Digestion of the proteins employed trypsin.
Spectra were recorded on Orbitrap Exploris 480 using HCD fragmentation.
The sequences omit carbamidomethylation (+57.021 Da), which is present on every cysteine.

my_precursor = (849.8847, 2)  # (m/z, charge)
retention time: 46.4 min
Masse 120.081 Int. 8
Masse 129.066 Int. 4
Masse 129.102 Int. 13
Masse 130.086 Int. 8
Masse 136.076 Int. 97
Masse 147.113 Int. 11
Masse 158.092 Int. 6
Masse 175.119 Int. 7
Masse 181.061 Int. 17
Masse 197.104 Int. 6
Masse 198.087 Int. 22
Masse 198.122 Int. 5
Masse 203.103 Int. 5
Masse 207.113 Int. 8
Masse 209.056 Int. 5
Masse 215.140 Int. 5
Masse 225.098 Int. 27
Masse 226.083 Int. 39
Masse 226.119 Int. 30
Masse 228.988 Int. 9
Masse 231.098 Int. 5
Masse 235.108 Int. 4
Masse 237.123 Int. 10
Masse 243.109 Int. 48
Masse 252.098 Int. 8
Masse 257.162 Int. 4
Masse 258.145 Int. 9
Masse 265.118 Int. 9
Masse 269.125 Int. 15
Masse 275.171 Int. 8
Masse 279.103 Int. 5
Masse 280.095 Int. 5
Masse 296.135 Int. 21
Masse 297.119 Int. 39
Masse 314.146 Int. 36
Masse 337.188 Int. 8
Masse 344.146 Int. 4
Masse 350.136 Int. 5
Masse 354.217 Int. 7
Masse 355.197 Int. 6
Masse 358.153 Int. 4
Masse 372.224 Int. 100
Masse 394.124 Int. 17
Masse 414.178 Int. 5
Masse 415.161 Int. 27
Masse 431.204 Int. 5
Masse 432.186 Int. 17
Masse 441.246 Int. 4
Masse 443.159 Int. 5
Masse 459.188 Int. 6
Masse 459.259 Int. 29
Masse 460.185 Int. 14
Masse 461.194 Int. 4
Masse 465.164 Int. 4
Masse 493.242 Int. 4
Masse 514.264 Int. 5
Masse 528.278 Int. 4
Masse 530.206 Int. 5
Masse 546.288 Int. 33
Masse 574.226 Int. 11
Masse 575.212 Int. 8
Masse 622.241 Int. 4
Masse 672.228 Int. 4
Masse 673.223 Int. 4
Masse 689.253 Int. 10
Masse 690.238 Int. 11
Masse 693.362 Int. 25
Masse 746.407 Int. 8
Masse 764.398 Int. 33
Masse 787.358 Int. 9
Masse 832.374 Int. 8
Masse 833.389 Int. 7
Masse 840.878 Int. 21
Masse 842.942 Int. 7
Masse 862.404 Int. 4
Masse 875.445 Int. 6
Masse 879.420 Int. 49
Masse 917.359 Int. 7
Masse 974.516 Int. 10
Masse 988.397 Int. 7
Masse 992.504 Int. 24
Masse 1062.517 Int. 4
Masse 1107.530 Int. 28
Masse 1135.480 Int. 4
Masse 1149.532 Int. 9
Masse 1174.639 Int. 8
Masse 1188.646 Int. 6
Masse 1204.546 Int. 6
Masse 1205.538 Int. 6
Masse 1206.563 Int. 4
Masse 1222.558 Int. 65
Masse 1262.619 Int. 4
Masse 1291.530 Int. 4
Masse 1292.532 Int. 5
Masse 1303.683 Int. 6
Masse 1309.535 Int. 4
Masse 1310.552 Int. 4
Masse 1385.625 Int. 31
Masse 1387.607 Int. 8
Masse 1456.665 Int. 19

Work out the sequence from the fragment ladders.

Precursor m/z 849.8847, charge 2+, neutral mass 1697.755 Da.

The y-ion series, read from the C-terminus, with a start of 19.018 (water plus a proton):
y1 147.113: +128.095 = K
y2 275.171: +128.058 = Q
y3 372.224: +97.053 = P
y4 459.259: +87.035 = S
y5 546.288: +87.029 = S
y6 693.362: +147.074 = F
y7 764.398: +71.036 = A
y8 879.420: +115.022 = D
y9 992.504: +113.084 = L/I
y10 1107.530: +115.026 = D
y11 1222.558: +115.028 = D
y12 1385.625: +163.067 = Y
y13 1456.665: +71.040 = A
Beyond the last y ion, up to the whole peptide (MH+): 242.10 = a gap (could be N + Q, in either order)

b ions: N-terminus first, starting mass one proton (1.007):
b2 243.109: +242.102 = a gap (could be N + Q, in either order)
b3 314.146: +71.037 = A

Together the steps give (242.102 Da)AYDDLDAFSSPQK, with each open stretch written as its mass. L is written for L/I.

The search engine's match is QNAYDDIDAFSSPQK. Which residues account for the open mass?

QN accounts for the 242.102 gap (calc. 242.102).
The peptide's calculated mass is 1697.753 Da.

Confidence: 99%
Fragment assignments: y3 = 372.224 | imm(Y) = 136.076 | y11 = 1222.558 | y8 = 879.420 | b2 = 243.109 | b3-NH3 = 297.119 | b2-NH3 = 226.083 | b3 = 314.146 | y7 = 764.398 | y5 = 546.288 | y12 = 1385.625 | internal PQ = 226.119 | y4 = 459.259 | y10 = 1107.530 | b2-H2O = 225.098 | y6 = 693.362 | y9 = 992.504 | parent-H2O(2+) = 840.878 | b3-H2O = 296.135 | y13 = 1456.665 | internal YDD = 394.124 | b4-NH3 = 460.185 | y1-H2O = 129.102 | y1 = 147.113 | b6-NH3 = 690.238 | b5-H2O = 574.226 | b6-H2O = 689.253 | y2-NH3 = 258.145 | internal AY-CO = 207.113 | imm(F) = 120.081 | b5-NH3 = 575.212 | y2 = 275.171 | y1-NH3 = 130.086 | b8-H2O = 917.359 | b9-H2O = 988.397 | y3-H2O = 354.217 | y11-NH3 = 1205.538 | y11-H2O = 1204.546 | y3-NH3 = 355.197 | internal PQ-CO = 198.122 | y8-H2O(2+) = 431.204 | internal AYD = 350.136 | internal DDI = 344.146 | y4-H2O = 441.246 | internal AY = 235.108 | internal AYDD = 465.164 | b10-H2O = 1135.480 | y5-H2O = 528.278 | b12-H2O = 1309.535 | y2-H2O = 257.162